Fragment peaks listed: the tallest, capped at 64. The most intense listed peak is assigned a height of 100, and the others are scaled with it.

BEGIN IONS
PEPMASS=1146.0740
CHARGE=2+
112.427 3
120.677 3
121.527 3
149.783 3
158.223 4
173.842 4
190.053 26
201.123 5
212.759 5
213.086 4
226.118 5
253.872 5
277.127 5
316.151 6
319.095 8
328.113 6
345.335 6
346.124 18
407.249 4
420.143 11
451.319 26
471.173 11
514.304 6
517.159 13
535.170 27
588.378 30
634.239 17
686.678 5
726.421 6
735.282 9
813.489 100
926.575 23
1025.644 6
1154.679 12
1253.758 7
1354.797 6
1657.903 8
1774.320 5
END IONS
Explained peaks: b(1) (190.05), VT internal (201.12), PQ internal (226.12), TDV internal (316.15), b(2) (319.10), ETD-H2O internal (328.11), ETD internal (346.12), b(3) (420.14), y(1) (451.32), b(4)-CH4SO (471.17), b(4)-H2O (517.16), b(4) (535.17), y(2) (588.38), b(5) (634.24), b(6) (735.28), y(4) (813.49), y(5) (926.58), y(6) (1025.64), y(7) (1154.68), y(8) (1253.76), y(9) (1354.80), y(12) (1657.90)
ID: (+42.01)-M(+15.99)ETDVTSDTVEVLPQHK(+304.21)
Confidence: firm
Modifications: acetylation on the N-terminus, oxidation on M1 and a TMTpro tag on K17 | Precursor error: +0.5 ppm | Bonds covered: 14 of 16 | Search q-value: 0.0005 | Protein match: Acyl-CoA dehydrogenase family member 11 (Acad11, Q80XL6) | Measured neutral mass: 2290.133 Da | Residues whose order the peaks leave open: S7-D8, P14-Q15

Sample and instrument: Material from Mus musculus was analysed. Experimental condition: strain: C57BL/6J; genotype: wild type; mixed in run: ages 6, 15, 24 and 30 months. The proteins had been digested by trypsin. Acquired on Orbitrap Fusion Lumos.